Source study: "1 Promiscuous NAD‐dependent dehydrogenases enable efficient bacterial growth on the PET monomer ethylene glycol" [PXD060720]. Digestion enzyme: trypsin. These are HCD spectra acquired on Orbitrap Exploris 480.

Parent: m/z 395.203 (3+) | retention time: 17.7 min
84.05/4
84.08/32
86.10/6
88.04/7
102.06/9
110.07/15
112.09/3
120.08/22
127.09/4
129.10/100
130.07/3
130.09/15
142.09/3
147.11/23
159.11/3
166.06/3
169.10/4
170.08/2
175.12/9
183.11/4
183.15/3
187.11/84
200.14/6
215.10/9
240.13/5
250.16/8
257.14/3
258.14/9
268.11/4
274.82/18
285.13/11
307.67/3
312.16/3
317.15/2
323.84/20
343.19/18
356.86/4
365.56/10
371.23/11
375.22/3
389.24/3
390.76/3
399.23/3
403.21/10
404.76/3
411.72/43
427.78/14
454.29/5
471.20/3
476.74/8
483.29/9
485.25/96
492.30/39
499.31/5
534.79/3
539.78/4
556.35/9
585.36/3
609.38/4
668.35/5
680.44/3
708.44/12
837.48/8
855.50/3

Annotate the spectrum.
175.12 [y1]; 499.31 [y4]; 250.16 [y4^2]; 307.67 [y5^2]; 343.19 [y6^2]; 411.72 [y7^2]; 274.82 [y7^3]; 485.25 [y8^2]; 323.84 [y8^3]; 534.79 [y9^2]; 356.86 [y9^3]; 215.10 [b2]; 668.35 [y6-NH3]; 403.21 [y7-NH3^2]; 476.74 [y8-NH3^2]; 88.04 [a1]; 187.11 [a2]; 169.10 [int PA]; 257.14 [int FH-CO]; 285.13 [int FH]; 471.20 [int FHAD]; 110.07 [immonium H]; 112.09 [immonium R-NH3]; 120.08 [immonium F]

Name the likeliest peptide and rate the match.
DVFHADRPAR, probability 0.99